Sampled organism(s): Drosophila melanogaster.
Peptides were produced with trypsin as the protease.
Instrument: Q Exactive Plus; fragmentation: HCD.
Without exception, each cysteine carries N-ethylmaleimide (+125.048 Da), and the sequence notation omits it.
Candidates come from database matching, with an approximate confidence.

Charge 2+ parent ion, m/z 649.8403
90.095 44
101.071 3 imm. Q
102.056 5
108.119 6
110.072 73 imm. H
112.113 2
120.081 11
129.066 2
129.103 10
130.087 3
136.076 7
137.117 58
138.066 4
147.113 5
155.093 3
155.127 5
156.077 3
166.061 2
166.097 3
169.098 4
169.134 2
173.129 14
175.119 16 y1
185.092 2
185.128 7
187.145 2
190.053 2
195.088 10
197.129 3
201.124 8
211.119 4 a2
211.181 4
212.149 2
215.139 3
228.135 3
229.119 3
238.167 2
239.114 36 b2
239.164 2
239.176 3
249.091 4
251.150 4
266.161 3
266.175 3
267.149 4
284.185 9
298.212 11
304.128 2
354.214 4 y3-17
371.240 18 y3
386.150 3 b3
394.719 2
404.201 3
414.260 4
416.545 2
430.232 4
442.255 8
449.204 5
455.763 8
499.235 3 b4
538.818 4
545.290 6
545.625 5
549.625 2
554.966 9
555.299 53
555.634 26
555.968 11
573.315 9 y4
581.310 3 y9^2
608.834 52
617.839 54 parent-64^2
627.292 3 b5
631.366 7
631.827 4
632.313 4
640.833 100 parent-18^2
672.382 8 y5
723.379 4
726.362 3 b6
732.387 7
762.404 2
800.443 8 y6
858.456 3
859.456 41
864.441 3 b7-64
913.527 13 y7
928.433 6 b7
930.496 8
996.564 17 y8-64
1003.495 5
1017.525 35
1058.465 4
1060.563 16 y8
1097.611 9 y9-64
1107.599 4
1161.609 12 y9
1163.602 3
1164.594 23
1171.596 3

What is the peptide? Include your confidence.
HTM[Oxidation]LQVW[Oxidation]PVR
Assignment confidence: fairly high

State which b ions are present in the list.
b2, b3, b4, b5, b6 and b7.

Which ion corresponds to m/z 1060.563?
That's y8 at m/z 1060.563, in other words the last 8 residues (MLQVWPVR), charge 1+.

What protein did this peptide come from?
V-type proton ATPase catalytic subunit A isoform 1 (Vha68-1, P48602), residues 200 to 209; number of other genes with the same peptide: 2.